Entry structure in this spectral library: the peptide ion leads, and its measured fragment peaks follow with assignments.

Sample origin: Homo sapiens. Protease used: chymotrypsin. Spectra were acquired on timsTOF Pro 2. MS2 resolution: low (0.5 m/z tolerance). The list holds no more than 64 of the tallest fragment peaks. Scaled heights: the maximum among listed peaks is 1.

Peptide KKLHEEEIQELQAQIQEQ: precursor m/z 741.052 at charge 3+
241.12 [0.079] 258.14 [0.178] [y2-H2O] 276.15 [0.105] [y2] 386.20 [0.131] [y3-H2O] 404.21 [0.201] [y3]
447.77 [0.072] [b7++] 517.28 [0.139] [y4] 518.29 [0.069] 568.33 [0.240] [b9++] 568.83 [0.057]
581.33 [0.071] 612.36 [0.083] 632.85 [0.169] [b10++] 634.36 [0.059] 649.36 [0.113]
649.70 [0.093] 650.37 [0.082] 676.01 [0.063] 689.38 [0.104] [b11++] 689.89 [0.183]
692.38 [0.136] 692.71 [0.233] 693.04 [0.153] 697.70 [0.067] 699.33 [0.058] [y6-NH3]
716.37 [0.182] [y6] 718.71 [0.064] 727.32 [0.066] 730.06 [0.072] 730.38 [0.064]
734.70 [0.060] 735.06 [0.171] [parent-H2O+++] 735.40 [0.136] 735.73 [0.198] 736.06 [0.204]
753.42 [0.205] [b12++] 753.71 [0.077] 753.91 [0.090] 754.42 [0.065] 788.92 [0.145] [b13++]
789.43 [0.095] 811.44 [0.061] 852.95 [0.651] [b14++] 853.46 [0.234] 853.96 [0.108]
909.49 [0.323] [b15++] 910.00 [0.531] 910.50 [0.172] 910.99 [0.095] 957.50 [0.103] [y8]
965.01 [0.055] 973.51 [0.989] [b16++] 974.02 [1.000] 974.52 [0.588] 975.02 [0.152]
1009.99 [0.076] 1024.53 [0.102] 1025.04 [0.056] 1029.52 [0.085] 1030.01 [0.069]
1038.03 [0.553] 1038.53 [0.936] [b17++] 1039.03 [0.327] 1039.07 [0.067]
Assignment confidence: near certain, 99%

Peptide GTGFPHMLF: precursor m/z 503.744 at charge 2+
236.15 [0.057] 269.14 [0.039] 270.15 [0.042] 274.17 [0.041] 317.19 [0.047]
327.16 [0.049] 335.20 [0.126] [a4] 342.68 [0.038] 356.19 [0.132] 356.69 [0.038]
366.19 [0.322] 379.73 [0.043] 388.72 [0.046] 389.23 [0.056] 399.73 [0.043]
407.73 [0.046] 411.24 [0.054] 415.15 [0.044] 433.02 [0.068] 442.24 [0.052] [b5-H2O]
479.27 [0.192] 485.83 [0.051] 486.24 [0.048] 488.14 [0.041] 494.28 [0.063]
494.76 [0.093] [parent-H2O++] 513.25 [0.045] 517.34 [0.045] 525.24 [0.047] 543.28 [0.057]
547.29 [0.171] [y4] 548.29 [0.086] 557.28 [0.118] 561.29 [0.115] 561.32 [0.052]
570.27 [0.189] 571.27 [0.057] 571.29 [0.039] 579.28 [0.125] [b6-H2O] 595.45 [0.086]
598.35 [0.039] 626.33 [0.054] [y5-H2O] 644.34 [1.000] [y5] 645.34 [0.335] [y5 isotope] 651.28 [0.040]
655.35 [0.061] 655.36 [0.048] 683.35 [0.271] 684.35 [0.079] 684.36 [0.053]
701.35 [0.046] 728.33 [0.075] [b7] 750.43 [0.038] 762.37 [0.048] 763.34 [0.040]
791.40 [0.105] [y6] 792.40 [0.078] 823.39 [0.043] [b8-H2O] 830.40 [0.047] 841.41 [0.081] [b8]
843.41 [0.070] 848.42 [0.272] [y7] 848.45 [0.039] 849.42 [0.087]
Assignment confidence: near certain, 99%